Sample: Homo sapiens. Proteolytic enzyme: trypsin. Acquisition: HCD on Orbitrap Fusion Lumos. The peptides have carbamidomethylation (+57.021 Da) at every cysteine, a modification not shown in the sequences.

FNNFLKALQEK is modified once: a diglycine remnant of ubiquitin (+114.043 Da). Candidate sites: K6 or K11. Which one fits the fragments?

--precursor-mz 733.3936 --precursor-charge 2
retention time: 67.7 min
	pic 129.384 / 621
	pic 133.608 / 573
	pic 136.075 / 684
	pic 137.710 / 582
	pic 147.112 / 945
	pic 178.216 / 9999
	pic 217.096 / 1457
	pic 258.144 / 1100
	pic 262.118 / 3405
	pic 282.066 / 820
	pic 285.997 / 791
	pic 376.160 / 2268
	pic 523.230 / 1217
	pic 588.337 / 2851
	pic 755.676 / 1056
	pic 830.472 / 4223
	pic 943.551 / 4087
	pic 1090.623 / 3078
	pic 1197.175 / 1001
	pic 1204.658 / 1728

It is K6, and not K11, that fits y1 at 147.112 and y5 at 588.337. The modification sits at K6, so the peptide is FNNFLK(gg)ALQEK.

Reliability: confident
Peaks accounted for: 147.11 = y1, 588.34 = y5, 830.47 = y6, 943.55 = y7, 1090.62 = y8, 1204.66 = y9, 262.12 = b2, 376.16 = b3, 523.23 = b4, 258.14 = y2-H2O